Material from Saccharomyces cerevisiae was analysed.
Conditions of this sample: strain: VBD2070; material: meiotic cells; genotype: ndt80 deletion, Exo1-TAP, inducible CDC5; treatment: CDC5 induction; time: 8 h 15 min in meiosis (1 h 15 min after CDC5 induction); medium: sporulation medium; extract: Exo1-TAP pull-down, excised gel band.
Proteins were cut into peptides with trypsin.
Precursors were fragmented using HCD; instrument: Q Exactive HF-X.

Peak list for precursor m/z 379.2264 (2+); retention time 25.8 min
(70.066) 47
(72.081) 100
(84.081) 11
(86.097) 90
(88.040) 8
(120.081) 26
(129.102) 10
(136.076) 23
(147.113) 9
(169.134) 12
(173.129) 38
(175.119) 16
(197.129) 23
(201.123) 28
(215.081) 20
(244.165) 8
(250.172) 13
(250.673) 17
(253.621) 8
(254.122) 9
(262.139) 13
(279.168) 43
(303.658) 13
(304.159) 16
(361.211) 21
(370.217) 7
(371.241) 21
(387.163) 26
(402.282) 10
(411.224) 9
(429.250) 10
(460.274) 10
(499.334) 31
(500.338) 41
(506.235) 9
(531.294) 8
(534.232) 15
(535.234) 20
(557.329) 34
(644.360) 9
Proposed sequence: ISPVVDK
Conf.: 99%
Modifications: none; Chemical formula: C34H60N8O11; Monoisotopic mass: 756.4382 Da; Precursor error: +0.1 ppm; Share of listed intensity explained: 59%; Protein match: Carnitine O-acetyltransferase YAT2 (YAT2, P40017); Location: 751-757; Observed mass: 756.438 Da; Order not shown by the fragments: none
Labelled peaks:
mz,ion
70.066,imm(P)
72.081,imm(V)
84.081,imm(K-NH3)
86.097,imm(L/I)
88.040,imm(D)
129.102,y1-H2O
147.113,y1
169.134,internal PV-CO
173.129,a2
197.129,internal PV
201.123,b2
262.139,y2
279.168,y5++
361.211,y3
370.217,p-H2O++
411.224,internal PVVD
460.274,y4
557.329,y5
644.360,y6